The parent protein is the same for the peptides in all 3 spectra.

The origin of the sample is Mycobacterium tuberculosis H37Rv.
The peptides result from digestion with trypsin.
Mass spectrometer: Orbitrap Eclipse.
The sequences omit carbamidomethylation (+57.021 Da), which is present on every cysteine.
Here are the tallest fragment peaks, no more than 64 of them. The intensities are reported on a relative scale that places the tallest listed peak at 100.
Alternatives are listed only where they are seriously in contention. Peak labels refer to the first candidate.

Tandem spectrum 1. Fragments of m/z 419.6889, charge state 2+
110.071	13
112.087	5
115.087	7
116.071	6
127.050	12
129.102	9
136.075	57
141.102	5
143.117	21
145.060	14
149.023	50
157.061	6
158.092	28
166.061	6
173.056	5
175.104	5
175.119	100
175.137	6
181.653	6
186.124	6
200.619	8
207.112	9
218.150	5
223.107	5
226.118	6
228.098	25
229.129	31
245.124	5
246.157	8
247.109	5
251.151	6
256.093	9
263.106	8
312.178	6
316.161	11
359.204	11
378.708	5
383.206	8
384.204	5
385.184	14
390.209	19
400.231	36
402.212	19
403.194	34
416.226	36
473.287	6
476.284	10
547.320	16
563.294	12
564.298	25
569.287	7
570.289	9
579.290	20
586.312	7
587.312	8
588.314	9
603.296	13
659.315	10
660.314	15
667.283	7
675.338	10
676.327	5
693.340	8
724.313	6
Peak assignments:
  175.119 y1 +R
  359.204 y3 +PS
  416.226 y4 +G
  579.290 y5 +Y
  173.056 b2 +DG
  158.092 y1-NH3
  245.124 y2-NH3
  145.060 a2
  112.087 immonium R-NH3
  136.075 immonium Y
Top hit: DGSYGPSR 98%

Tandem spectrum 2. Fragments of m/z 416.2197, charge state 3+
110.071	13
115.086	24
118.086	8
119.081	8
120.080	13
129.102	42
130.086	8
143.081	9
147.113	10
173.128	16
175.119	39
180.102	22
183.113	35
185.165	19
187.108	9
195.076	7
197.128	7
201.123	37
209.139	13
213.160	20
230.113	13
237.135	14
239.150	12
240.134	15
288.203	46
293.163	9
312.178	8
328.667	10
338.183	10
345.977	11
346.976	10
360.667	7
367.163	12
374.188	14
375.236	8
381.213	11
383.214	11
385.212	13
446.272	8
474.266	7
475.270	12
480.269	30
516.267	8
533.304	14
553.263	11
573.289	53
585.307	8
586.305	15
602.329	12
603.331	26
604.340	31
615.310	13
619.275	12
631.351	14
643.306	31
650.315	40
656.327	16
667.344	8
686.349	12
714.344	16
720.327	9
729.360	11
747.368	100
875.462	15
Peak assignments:
  147.113 y1 +K
  381.213 y3 +SF
  553.263 y5 +GD
  650.315 y6 +P
  747.368 y7 +P
  374.188 y7++
  875.462 y8 +K
  143.081 b2 +AA
  129.102 y1-H2O
  130.086 y1-NH3
  729.360 y7-H2O
  115.086 a2
  367.163 int(PPGD)
  120.080 immonium F
Top hit: AATQKPPGDSFK 99%

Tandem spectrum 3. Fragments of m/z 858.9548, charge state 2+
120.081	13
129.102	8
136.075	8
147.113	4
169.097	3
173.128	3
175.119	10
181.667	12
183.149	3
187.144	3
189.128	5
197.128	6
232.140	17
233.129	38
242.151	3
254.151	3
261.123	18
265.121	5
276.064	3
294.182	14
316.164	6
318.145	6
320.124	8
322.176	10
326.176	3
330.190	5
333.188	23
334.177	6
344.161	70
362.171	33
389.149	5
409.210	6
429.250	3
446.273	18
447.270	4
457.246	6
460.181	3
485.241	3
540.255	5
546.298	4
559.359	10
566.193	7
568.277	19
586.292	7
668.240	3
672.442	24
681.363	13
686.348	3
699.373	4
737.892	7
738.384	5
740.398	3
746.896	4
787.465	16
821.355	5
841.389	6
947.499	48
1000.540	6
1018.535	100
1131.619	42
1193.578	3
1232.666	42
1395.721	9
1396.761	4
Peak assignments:
  175.119 y1 +R
  232.140 y2 +G
  333.188 y3 +T
  446.273 y4 +L
  559.359 y5 +L
  672.442 y6 +L
  787.465 y7 +D
  947.499 y8 +C
  1018.535 y9 +A
  1131.619 y10 +L
  1232.666 y11 +T
  1395.721 y12 +Y
  746.896 y13++ +P
  322.176 b3 +(pyro)-QIP
  485.241 b4 +Y
  586.292 b5 +T
  699.373 b6 +L
  316.164 y3-NH3
  429.250 y4-NH3
  737.892 y13-H2O++
  738.384 y13-NH3++
  568.277 b5-H2O
  681.363 b6-H2O
  197.128 a2
  294.182 a3
  457.246 a4
  233.129 int(PY-CO)
  261.123 int(PY)
  265.121 int(YT)
  276.064 int(CD)
  344.161 int(PYT-H2O)
  362.171 int(PYT)
  389.149 int(CDL)
  136.075 immonium Y
Top hit: (pyro)-QIPYTLACDLLLTGR 99%

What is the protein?
Enoyl-CoA hydratase EchA19 (echA19, O53561).

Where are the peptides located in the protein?
AATQKPPGDSFK (73-84), DGSYGPSR (85-92), QIPYTLACDLLLTGR (158-172).

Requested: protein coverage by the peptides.
Coverage = 35/266 residues = 13%.